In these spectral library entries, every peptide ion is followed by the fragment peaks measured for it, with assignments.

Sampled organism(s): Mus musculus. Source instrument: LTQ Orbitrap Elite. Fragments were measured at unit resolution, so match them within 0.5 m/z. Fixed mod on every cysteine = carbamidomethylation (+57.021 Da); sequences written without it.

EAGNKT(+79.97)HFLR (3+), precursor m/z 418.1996
563.45 (int. 168);
562.80 (int. 758);
562.05 (int. 108);
554.71 (int. 199);
553.83 (int. 414);
545.09 (int. 151);
540.61 (int. 421);
539.76 (int. 1000) = b9^2+;
538.74 (int. 150);
535.88 (int. 224);
531.05 (int. 219);
527.07 (int. 240);
524.55 (int. 212);
507.04 (int. 103);
500.43 (int. 96);
497.38 (int. 674);
492.10 (int. 173);
491.18 (int. 143);
488.29 (int. 167);
482.95 (int. 199);
481.98 (int. 107);
476.50 (int. 96);
456.76 (int. 96);
447.89 (int. 94);
412.46 (int. 506) = precursor-H2O^3+;
411.03 (int. 249);
409.62 (int. 581) = b7^2+;
408.92 (int. 639);
408.27 (int. 403);
406.84 (int. 325);
405.67 (int. 117);
403.67 (int. 158);
402.63 (int. 219);
401.25 (int. 913);
400.04 (int. 792);
399.21 (int. 205);
398.59 (int. 101);
396.95 (int. 139);
395.91 (int. 295);
390.09 (int. 103);
389.29 (int. 126);
387.37 (int. 151);
386.13 (int. 100);
383.17 (int. 103);
381.15 (int. 143);
374.98 (int. 180);
374.20 (int. 144);
373.04 (int. 109);
372.22 (int. 151) = b4;
369.42 (int. 97);
359.26 (int. 90);
357.53 (int. 227);
356.01 (int. 100);
353.73 (int. 90);
351.74 (int. 119);
347.40 (int. 94);
345.93 (int. 103);
345.21 (int. 103);
341.62 (int. 95);
330.28 (int. 148);
273.29 (int. 93);
204.09 (int. 169);
203.16 (int. 101);
129.27 (int. 100)
Confidence: 95%

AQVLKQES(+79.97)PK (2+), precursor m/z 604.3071
1009.41 (int. 77) = y8 iso1;
1008.40 (int. 102) = y8;
911.47 (int. 92) = y8-H3PO4 iso1;
910.47 (int. 271) = y8-H3PO4;
909.35 (int. 217) = y7;
867.39 (int. 66) = b8-H3PO4 iso1;
866.36 (int. 193) = b8-H3PO4;
818.28 (int. 53);
812.43 (int. 120) = y7-H3PO4 iso1;
811.43 (int. 200) = y7-H3PO4;
798.38 (int. 57);
797.34 (int. 127);
796.29 (int. 169) = y6;
785.70 (int. 78);
782.63 (int. 56);
775.46 (int. 99);
765.46 (int. 59);
744.46 (int. 60);
726.46 (int. 76);
699.34 (int. 63) = y6-H3PO4 iso1;
698.38 (int. 165) = y6-H3PO4;
668.46 (int. 73) = b6;
651.24 (int. 105) = b6-NH3 or y5-NH3;
650.18 (int. 93) = y5-H2O or b6-H2O;
595.00 (int. 1000) = precursor-H2O^2+;
593.21 (int. 152);
592.01 (int. 239);
564.70 (int. 151);
563.30 (int. 69);
562.26 (int. 70);
560.42 (int. 313);
559.59 (int. 74);
546.46 (int. 767);
542.13 (int. 59);
541.33 (int. 62);
540.38 (int. 93);
539.33 (int. 108);
537.90 (int. 324);
534.38 (int. 63);
533.62 (int. 115);
532.51 (int. 336);
528.96 (int. 82);
525.29 (int. 72);
524.45 (int. 63);
523.47 (int. 84);
522.09 (int. 74);
520.85 (int. 57);
519.90 (int. 61) = y9-H3PO4^2+;
518.44 (int. 58);
517.35 (int. 71);
511.55 (int. 97);
497.33 (int. 72);
490.65 (int. 118);
481.92 (int. 73);
481.12 (int. 75);
457.40 (int. 54);
455.76 (int. 230);
447.40 (int. 60);
412.26 (int. 87) = b4;
411.18 (int. 64) = y3;
299.18 (int. 202) = b3;
244.18 (int. 101) = y2;
200.10 (int. 154) = b2;
183.21 (int. 61) = b2-NH3
Confidence: 99%